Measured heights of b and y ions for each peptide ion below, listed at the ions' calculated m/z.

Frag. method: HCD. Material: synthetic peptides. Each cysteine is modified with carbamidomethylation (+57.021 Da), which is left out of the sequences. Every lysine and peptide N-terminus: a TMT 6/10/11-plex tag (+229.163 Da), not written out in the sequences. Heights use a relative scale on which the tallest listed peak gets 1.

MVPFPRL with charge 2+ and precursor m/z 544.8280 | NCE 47
<peaks>
132.102 ... 0.02 "y1"
288.203 ... 0.01 "y2"
361.211 ... 0.68 "b1"
385.256 ... 0.12 "y3"
460.279 ... 1.00 "b2"
532.324 ... 0.02 "y4"
557.332 ... 0.06 "b3"
629.377 ... 0.14 "y5"
704.400 ... 0.14 "b4"
728.445 ... 0.03 "y6"
</peaks>

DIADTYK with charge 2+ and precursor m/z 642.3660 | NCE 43
<peaks>
345.197 ... 1.00 "b1"
376.276 ... 0.30 "y1"
458.281 ... 0.24 "b2"
529.318 ... 0.14 "b3"
539.339 ... 0.13 "y2"
640.387 ... 0.23 "y3"
644.345 ... 0.44 "b4"
745.393 ... 0.08 "b5"
755.414 ... 0.06 "y4"
826.451 ... 0.06 "y5"
908.456 ... 0.02 "b6"
939.535 ... 0.04 "y6"
</peaks>

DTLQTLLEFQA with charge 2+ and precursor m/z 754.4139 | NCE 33
<peaks>
218.114 ... 0.24 "y2"
345.197 ... 0.07 "b1"
365.182 ... 0.11 "y3"
446.245 ... 0.11 "b2"
559.329 ... 0.33 "b3"
687.387 ... 0.48 "b4"
788.435 ... 1.00 "b5"
901.519 ... 0.95 "b6"
1014.603 ... 0.45 "b7"
1143.646 ... 0.54 "b8"
1290.714 ... 0.06 "b9"
</peaks>

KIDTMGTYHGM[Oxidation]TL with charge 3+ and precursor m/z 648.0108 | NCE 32
<peaks>
132.102 ... 0.03 "y1"
233.150 ... 0.15 "y2"
294.218 ... 0.08 "b1++"
350.760 ... 0.07 "b2++"
380.185 ... 0.03 "y3"
408.273 ... 0.69 "b3++"
437.206 ... 0.01 "y4"
458.797 ... 0.08 "b4++"
524.317 ... 0.08 "b5++"
552.828 ... 0.15 "b6++"
574.265 ... 0.07 "y5"
587.428 ... 0.03 "b1"
603.352 ... 0.79 "b7++"
684.883 ... 1.00 "b8++"
753.413 ... 0.20 "b9++"
781.924 ... 0.12 "b10++"
815.539 ... 0.03 "b3"
1127.486 ... 0.01 "y10"
1205.696 ... 0.04 "b7"
1368.760 ... 0.05 "b8"
</peaks>